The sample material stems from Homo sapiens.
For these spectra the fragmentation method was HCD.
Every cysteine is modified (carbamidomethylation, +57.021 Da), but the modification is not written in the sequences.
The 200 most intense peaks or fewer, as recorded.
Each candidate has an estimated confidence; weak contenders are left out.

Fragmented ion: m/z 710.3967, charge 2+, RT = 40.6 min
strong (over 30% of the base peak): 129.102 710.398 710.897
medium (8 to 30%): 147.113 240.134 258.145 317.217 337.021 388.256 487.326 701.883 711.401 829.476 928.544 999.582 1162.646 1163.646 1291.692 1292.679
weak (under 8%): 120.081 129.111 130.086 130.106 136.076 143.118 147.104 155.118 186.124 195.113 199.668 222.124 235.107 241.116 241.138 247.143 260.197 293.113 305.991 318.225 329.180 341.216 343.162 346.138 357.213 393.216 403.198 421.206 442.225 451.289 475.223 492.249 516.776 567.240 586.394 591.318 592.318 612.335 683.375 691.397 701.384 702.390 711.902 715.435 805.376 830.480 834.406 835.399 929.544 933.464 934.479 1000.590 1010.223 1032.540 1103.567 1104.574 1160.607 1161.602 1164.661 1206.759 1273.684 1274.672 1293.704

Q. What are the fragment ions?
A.
y1 +K	147.113
y2 +I	260.197
y3 +G	317.217
y4 +A	388.256
y5 +V	487.326
y6 +V	586.394
y7 +E	715.435
y8 +N	829.476
y9 +V	928.544
y10 +A	999.582
y11 +Y	1162.646
y12 +E	1291.692
b2 +KE	258.145
b3 +Y	421.206
b4 +A	492.249
b5 +V	591.318
b7 +NE	834.406
b8 +V	933.464
b9 +V	1032.540
b9++	516.776
b10 +A	1103.567
b11 +G	1160.607
b12 +I	1273.684
y1-H2O	129.102
y1-NH3	130.086
b2-H2O	240.134
b2-NH3	241.116
b3-H2O	403.198
b4-NH3	475.223
a3	393.216
parent-H2O++	701.384
parent-NH3++	701.883
parent++	710.398
internal YA	235.107
internal EY	293.113
internal VAGI	341.216
internal VNE	343.162
Imm-Y	136.076
y1-H2O iso1	130.106
b2-H2O iso1	241.138
b5 iso1	592.318
parent-NH3++ iso1	702.390
parent++ iso1	710.897
parent++ iso2	711.401
parent++ iso3	711.902
y8 iso1	830.480
y9 iso1	929.544
y10 iso1	1000.590
b10 iso1	1104.574
b11 iso1	1161.602
y11 iso1	1163.646

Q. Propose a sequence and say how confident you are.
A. KEYAVNEVVAGIK (0.99)

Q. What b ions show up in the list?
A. b2, b3, b4, b5, b7, b8, b9, b10, b11 and b12.